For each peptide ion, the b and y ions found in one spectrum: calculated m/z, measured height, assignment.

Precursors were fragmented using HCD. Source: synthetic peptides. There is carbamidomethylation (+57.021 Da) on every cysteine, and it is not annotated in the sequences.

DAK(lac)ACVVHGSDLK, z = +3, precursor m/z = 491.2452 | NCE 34
147.113 75 "y1"
187.071 21 "b2"
260.197 100 "y2"
328.672 12 "y6²⁺"
375.224 3 "y3"
378.206 3 "y7²⁺"
387.187 49 "b3"
427.740 4 "y8²⁺"
458.225 4 "b4"
462.256 4 "y4"
519.277 45 "y5"
656.336 72 "y6"
755.405 49 "y7"
854.473 24 "y8"

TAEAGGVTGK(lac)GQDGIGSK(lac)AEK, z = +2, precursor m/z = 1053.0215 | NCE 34
147.113 10 "y1"
173.092 43 "b2"
276.155 11 "y2"
302.135 28 "b3"
347.193 28 "y3"
373.172 12 "b4"
487.215 10 "b6"
547.309 23 "y4"
586.283 14 "b7"
634.341 21 "y5"
691.362 100 "y6"
760.384 7 "y14²⁺"
804.446 10 "y7"
861.468 71 "y8"
976.495 38 "y9"
1104.553 10 "y10"
1161.575 92 "y11"
1361.691 13 "y12"
1418.712 65 "y13"
1519.760 73 "y14"
1675.850 7 "y16"
1732.871 8 "y17"

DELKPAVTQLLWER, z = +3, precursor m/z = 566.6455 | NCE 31
175.119 36 "y1"
245.077 42 "b2"
302.166 8 "y4²⁺"
304.162 19 "y2"
327.676 3 "b6²⁺"
358.161 9 "b3"
358.708 3 "y5²⁺"
377.211 3 "b7²⁺"
422.737 1 "y6²⁺"
427.735 4 "b8²⁺"
473.261 1 "y7²⁺"
486.256 3 "b4"
490.241 76 "y3"
491.764 7 "b9²⁺"
548.306 5 "b10²⁺"
558.314 2 "y9²⁺"
583.309 1 "b5"
603.325 100 "y4"
606.840 4 "y10²⁺"
654.346 21 "b6"
670.888 2 "y11²⁺"
697.888 1 "b12²⁺"
716.409 66 "y5"
727.430 2 "y12²⁺"
753.414 25 "b7"
762.409 3 "b13²⁺"
844.468 20 "y6"
854.462 7 "b8"
945.515 15 "y7"
982.520 32 "b9"
1044.584 2 "y8"
1095.604 1 "b10"
1115.621 1 "y9"
1208.688 3 "b11"
1212.674 3 "y10"

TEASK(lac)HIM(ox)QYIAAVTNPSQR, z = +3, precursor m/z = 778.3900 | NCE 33
175.119 17 "y1"
231.098 27 "b2"
302.135 60 "b3"
303.178 4 "y2"
420.217 3 "b7²⁺"
487.262 39 "y4"
493.734 6 "b8²⁺"
557.763 17 "b9²⁺"
589.283 3 "b5"
601.305 24 "y5"
639.295 22 "b10²⁺"
695.837 7 "b11²⁺"
702.353 63 "y6"
726.342 8 "b6"
801.421 35 "y7"
816.409 22 "b14²⁺"
839.426 10 "b7"
872.458 49 "y8"
943.496 100 "y9"
986.461 11 "b8"
1052.036 3 "y18²⁺"
1056.580 17 "y10"
1114.520 17 "b9"
1219.643 4 "y11"
1277.583 13 "b10"
1347.702 3 "y12"
1390.667 3 "b11"
1461.704 3 "b12"
1532.741 2 "b13"

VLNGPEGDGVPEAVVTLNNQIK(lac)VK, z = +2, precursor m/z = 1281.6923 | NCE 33
147.113 5 "y1"
213.160 7 "b2"
327.203 3 "b3"
384.224 4 "b4"
446.297 28 "y3"
559.381 9 "y4"
610.320 3 "b6"
687.440 8 "y5"
782.368 4 "b8"
801.483 11 "y6"
839.389 10 "b9"
915.526 26 "y7"
938.458 10 "b10"
1028.610 11 "y8"
1129.658 32 "y9"
1228.726 19 "y10"
1327.794 11 "y11"
1398.832 9 "y12"
1624.927 100 "y14"
1781.017 4 "y16"

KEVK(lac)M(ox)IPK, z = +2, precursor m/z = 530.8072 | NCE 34
147.113 100 "y1"
244.166 41 "y2"
258.145 87 "b2"
357.250 30 "y3"
409.228 19 "b6²⁺"
504.285 38 "y4"
704.401 84 "y5"
803.470 38 "y6"

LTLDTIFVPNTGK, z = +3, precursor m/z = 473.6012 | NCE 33
147.113 53 "y1"
204.134 25 "y2"
215.139 83 "b2"
258.642 70 "y5²⁺"
305.182 25 "y3"
328.223 13 "b3"
419.225 21 "y4"
443.250 41 "b4"
516.278 100 "y5"
544.298 45 "b5"
657.382 14 "b6"
804.450 13 "b7"

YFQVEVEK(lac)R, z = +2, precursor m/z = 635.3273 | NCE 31
175.119 48 "y1"
302.177 5 "y4²⁺"
311.139 24 "b2"
375.235 36 "y2"
439.198 44 "b3"
504.278 22 "y3"
538.266 14 "b4"
603.346 45 "y4"
667.309 4 "b5"
732.389 100 "y5"
766.377 2 "b6"
831.457 87 "y6"
959.516 94 "y7"
1106.584 10 "y8"

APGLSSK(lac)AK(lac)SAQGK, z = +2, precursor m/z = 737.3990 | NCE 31
147.113 16 "y1"
169.097 28 "b2"
204.134 54 "y2"
226.119 58 "b3"
332.193 18 "y3"
339.203 32 "b4"
381.211 2 "y7²⁺"
403.230 29 "y4"
426.235 10 "b5"
481.269 3 "y8²⁺"
490.262 67 "y5"
492.772 5 "b9²⁺"
513.267 3 "b6"
524.785 6 "y9²⁺"
536.288 10 "b10²⁺"
568.301 3 "y10²⁺"
653.354 2 "y12²⁺"
690.378 38 "y6"
701.880 100 "y13²⁺"
713.383 10 "b7"
761.415 59 "y7"
784.420 11 "b8"
961.531 33 "y8"
984.536 13 "b9"
1048.563 60 "y9"
1071.568 5 "b10"
1135.595 98 "y10"
1142.605 1 "b11"
1248.679 9 "y11"
1270.664 5 "b12"
1305.701 41 "y12"
1327.685 1 "b13"
1402.754 1 "y13"

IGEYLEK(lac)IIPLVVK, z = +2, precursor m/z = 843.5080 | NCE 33
147.113 14 "y1"
171.113 19 "b2"
246.181 18 "y2"
300.155 38 "b3"
345.250 13 "y3"
458.334 3 "y4"
463.219 22 "b4"
491.339 2 "y8²⁺"
555.386 100 "y5"
576.303 4 "b5"
668.471 30 "y6"
705.345 3 "b6"
781.555 24 "y7"
905.461 11 "b7"
981.671 23 "y8"
1018.546 6 "b8"
1110.713 30 "y9"
1131.630 3 "b9"
1223.797 14 "y10"
1386.861 2 "y11"
1572.925 2 "y13"